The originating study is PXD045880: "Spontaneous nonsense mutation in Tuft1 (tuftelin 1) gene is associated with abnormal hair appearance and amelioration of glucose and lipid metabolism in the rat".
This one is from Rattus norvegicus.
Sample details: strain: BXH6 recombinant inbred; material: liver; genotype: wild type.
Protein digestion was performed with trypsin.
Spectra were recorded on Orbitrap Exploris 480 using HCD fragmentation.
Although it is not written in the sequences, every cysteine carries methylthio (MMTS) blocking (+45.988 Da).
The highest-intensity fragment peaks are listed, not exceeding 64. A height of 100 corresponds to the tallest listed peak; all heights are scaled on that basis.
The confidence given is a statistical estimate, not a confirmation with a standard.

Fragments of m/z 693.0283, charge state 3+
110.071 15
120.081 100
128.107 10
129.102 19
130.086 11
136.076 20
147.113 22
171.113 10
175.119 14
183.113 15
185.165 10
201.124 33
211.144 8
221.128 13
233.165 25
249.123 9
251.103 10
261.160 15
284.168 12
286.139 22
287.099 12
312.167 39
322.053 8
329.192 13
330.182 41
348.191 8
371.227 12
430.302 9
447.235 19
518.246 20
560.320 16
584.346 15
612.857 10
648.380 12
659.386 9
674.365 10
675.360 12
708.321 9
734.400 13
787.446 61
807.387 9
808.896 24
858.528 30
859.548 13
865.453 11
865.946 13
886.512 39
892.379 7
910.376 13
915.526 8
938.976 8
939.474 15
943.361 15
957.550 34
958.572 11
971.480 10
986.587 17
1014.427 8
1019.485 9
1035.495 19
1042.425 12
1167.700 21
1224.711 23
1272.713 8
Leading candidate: VTFLCGDAGPLAVGAVIYHK (high, 99%)
Modified residues: only the fixed ones; Chemical formula: C95H149N23O25S2; Calculated monoisotopic mass: 2076.0536 Da; Precursor error: +4.5 ppm; Cleavages seen: 15 of 19; Observed mass: 2076.063 Da
Peak assignments: {"147.113": "y1 +K", "284.168": "y2 +H", "447.235": "y3 +Y", "560.320": "y4 +I", "659.386": "y5 +V", "787.446": "y7 +GA", "886.512": "y8 +V", "957.550": "y9 +A", "1167.700": "y11 +PL", "584.346": "y11++", "1224.711": "y12 +G", "612.857": "y12++", "648.380": "y13++ +A", "734.400": "y15++ +GD", "808.896": "y16++ +C", "938.976": "y18++ +FL", "201.124": "b2 +VT", "348.191": "b3 +F", "910.376": "b9", "129.102": "y1-H2O", "130.086": "y1-NH3", "183.113": "b2-H2O", "330.182": "b3-H2O", "892.379": "b9-H2O", "211.144": "PL internal", "221.128": "TF-CO internal", "233.165": "FL-CO internal", "249.123": "TF internal", "261.160": "FL internal", "322.053": "CGD internal", "110.071": "Imm-H", "120.081": "Imm-F", "136.076": "Imm-Y", "939.474": "y18++ isotope"}
Probable co-eluting peptide: IGDLQSEIVGLLK [z=2] - b2 171.113, b3 286.139, y4 430.302, y8 858.528, y9 986.587